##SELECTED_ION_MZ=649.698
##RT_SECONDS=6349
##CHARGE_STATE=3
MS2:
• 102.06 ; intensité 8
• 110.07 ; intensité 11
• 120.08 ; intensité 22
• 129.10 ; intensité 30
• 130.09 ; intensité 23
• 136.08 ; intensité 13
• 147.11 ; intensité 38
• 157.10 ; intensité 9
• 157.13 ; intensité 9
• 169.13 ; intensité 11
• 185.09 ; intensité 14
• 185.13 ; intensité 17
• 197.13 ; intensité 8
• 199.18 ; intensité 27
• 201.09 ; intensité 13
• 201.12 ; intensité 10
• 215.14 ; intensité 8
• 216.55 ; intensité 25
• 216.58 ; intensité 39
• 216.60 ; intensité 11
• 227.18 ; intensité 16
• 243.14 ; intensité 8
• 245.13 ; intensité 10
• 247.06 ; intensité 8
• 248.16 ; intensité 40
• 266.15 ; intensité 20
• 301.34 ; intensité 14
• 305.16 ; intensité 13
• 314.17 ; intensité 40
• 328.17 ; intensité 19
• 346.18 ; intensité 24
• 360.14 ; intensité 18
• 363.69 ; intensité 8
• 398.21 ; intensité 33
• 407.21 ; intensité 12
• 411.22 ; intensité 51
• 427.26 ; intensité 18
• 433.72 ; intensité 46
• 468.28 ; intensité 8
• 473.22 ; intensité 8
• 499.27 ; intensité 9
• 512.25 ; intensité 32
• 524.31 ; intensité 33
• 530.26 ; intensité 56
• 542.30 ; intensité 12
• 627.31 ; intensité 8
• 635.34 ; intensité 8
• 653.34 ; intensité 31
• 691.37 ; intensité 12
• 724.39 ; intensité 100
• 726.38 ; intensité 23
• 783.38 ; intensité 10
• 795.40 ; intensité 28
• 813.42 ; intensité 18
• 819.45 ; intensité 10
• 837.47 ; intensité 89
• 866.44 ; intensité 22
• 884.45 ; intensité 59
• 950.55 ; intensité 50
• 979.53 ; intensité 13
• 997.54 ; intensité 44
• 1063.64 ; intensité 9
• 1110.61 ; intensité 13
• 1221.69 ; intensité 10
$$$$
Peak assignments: immonium E = 102.06, immonium F = 120.08, y1-H2O = 129.10, y1-NH3 = 130.09, immonium Y = 136.08, y1 = 147.11, a2 = 157.10, internal-AL-CO = 157.13, internal-PV-CO = 169.13, b2 = 185.09, internal-AL = 185.13, internal-PV = 197.13, internal-LL-CO = 199.18, internal-AE = 201.09, internal-EI-CO = 215.14, internal-LL = 227.18, internal-EI = 243.14, internal-PF = 245.13, y2 = 248.16, internal-LAE = 314.17, internal-PFT-H2O = 328.17, internal-PFT = 346.18, y3 = 411.22, internal-LLAE = 427.26, internal-PVSAL = 468.28, b5-H2O = 512.25, y4 = 524.31, b5 = 530.26, internal-PFTPV = 542.30, b6 = 627.31, y5-H2O = 635.34, y5 = 653.34, y6 = 724.39, b7 = 726.38, b8-H2O = 795.40, b8 = 813.42, y7-H2O = 819.45, y7 = 837.47, b9-H2O = 866.44, b9 = 884.45, y8 = 950.55, b10-H2O = 979.53, b10 = 997.54, y9 = 1063.64, b11 = 1110.61, y11 = 1221.69
Best candidate: PSPFTPVSALLLAEIYTK
Match probability: 99%
Competing matches: none
Modified residues: none
Elemental formula: C93H147N19O26
Theoretical neutral mass: 1946.0765 Da
Explained intensity: 79%
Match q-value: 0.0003
From protein: 4-trimethylaminobutyraldehyde dehydrogenase (Aldh9a1, Q9JLJ2)
Location: 181-198
Protein's organism: Mus musculus
Order not fixed by the main ion series: P1-S2, P3-T5

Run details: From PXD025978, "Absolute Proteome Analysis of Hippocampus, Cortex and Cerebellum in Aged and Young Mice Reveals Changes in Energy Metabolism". The sample is from Mus musculus. The digesting enzyme was trypsin. The instrument in this experiment was Q Exactive HF; ions were fragmented by HCD.